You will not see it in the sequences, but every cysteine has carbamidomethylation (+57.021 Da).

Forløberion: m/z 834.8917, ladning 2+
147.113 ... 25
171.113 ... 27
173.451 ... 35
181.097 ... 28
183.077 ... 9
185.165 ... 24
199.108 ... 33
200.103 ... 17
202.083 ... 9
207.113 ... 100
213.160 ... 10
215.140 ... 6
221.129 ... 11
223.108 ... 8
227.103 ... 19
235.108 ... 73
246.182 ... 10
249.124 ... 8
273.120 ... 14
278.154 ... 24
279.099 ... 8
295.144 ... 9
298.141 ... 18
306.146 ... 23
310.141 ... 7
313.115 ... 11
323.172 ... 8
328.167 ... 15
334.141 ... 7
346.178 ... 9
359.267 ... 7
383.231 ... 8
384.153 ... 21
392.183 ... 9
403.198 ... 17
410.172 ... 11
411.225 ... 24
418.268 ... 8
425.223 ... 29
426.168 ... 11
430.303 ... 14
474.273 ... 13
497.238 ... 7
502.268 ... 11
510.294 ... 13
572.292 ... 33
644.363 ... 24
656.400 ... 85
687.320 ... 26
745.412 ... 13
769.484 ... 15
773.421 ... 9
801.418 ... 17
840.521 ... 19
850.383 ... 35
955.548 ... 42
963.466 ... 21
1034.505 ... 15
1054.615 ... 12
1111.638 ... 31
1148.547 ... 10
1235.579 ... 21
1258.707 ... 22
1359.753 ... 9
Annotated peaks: 147.113 y1, 207.113 a2, 235.108 b2, 273.120 internal SNA, 278.154 y2, 306.146 b3, 392.183 internal LYD, 410.172 internal DFF, 425.223 y3, 426.168 internal YDF, 572.292 y4, 687.320 y5, 850.383 y6, 963.466 y7, 1034.505 y8, 1148.547 y9, 1235.579 y10
Possible sequences:
1. AYAQSNALYDFFMK (very high, 99%)
Mods: none; Theoretical neutral mass: 1667.7654 Da; Mass error: +2.1 ppm; Share of listed intensity explained: 38%; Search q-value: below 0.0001; Source protein: Lipoprotein (HMPREF0397_0096, D5RA61); Location: 131-144; Protein's organism: Fusobacterium nucleatum
Likely interfering peptide: VLPTFGVDALPEALVK/2 at m/z 834.98, with 213.160 b2, 246.182 y2, 359.267 y3, 430.303 y4, 656.400 y6, 769.484 y7, 840.521 y8, 955.548 y9, 1054.615 y10, 1111.638 y11, 1258.707 y12, 1359.753 y13

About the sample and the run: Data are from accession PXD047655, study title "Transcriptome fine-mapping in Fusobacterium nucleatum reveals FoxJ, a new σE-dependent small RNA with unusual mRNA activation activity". In terms of species, the sample is from Fusobacterium nucleatum subsp. nucleatum ATCC 23726. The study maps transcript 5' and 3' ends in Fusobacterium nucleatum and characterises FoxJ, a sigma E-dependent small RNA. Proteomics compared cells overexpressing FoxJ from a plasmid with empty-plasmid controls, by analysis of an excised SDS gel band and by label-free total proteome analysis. Conditions of this sample: strain: ATCC 23726; material: cells; genome: NZ_CP028109.1. Digestion: trypsin. Spectra were recorded on Orbitrap Fusion using HCD fragmentation.